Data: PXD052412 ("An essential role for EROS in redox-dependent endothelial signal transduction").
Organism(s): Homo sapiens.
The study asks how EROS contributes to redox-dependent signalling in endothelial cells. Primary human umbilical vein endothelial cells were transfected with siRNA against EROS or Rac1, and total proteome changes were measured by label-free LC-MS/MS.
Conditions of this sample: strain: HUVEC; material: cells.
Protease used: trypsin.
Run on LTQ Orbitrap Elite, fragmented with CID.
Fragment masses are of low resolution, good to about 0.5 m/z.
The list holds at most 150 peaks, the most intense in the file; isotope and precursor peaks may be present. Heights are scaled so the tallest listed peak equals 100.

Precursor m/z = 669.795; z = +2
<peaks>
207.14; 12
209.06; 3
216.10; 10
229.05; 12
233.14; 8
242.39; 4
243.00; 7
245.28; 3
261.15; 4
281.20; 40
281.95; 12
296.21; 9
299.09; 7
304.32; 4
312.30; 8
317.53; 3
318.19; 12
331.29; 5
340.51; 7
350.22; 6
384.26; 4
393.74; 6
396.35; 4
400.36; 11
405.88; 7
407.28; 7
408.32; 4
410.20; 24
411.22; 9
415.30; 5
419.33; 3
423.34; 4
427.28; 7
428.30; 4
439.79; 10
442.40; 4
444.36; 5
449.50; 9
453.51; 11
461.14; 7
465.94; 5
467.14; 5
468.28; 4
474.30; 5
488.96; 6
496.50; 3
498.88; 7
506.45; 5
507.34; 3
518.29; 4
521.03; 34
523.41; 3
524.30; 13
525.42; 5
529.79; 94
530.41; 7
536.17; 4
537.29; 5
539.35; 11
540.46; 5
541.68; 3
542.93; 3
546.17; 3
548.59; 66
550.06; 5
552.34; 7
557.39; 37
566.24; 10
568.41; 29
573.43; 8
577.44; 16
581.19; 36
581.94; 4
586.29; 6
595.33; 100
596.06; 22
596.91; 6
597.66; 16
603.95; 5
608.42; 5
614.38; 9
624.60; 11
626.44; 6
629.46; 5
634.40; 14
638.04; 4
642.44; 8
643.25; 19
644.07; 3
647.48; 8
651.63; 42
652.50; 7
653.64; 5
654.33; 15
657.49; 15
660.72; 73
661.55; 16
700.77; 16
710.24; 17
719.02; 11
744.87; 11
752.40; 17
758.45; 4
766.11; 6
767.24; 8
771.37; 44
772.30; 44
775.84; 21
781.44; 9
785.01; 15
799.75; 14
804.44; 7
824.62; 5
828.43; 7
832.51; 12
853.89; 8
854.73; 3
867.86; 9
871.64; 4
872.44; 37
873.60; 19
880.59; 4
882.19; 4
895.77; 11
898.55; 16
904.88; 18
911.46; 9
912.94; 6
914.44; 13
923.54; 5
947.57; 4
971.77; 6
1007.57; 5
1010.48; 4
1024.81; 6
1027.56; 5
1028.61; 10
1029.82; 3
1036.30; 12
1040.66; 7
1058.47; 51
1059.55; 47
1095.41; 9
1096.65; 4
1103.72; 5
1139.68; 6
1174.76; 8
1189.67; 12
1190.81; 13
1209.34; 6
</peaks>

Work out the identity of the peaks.
y2 at 281.20 | y3 at 410.20 | y7 at 804.44 | y9 at 1095.41 | y9++ at 548.59 | b4 at 407.28 | b7 at 771.37 | b8 at 872.44 | b10 at 1058.47 | b10++ at 529.79 | b11 at 1189.67 | b11++ at 595.33 | y8-H2O at 914.44 | b5-NH3 at 518.29 | b6-H2O at 654.33 | b9-H2O at 911.46 | a3 at 216.10 | precursor-H2O++ at 660.72 | y3 isotope at 411.22 | b8 isotope at 873.60

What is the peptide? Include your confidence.
  SGVYQHVTGEMM | 0.99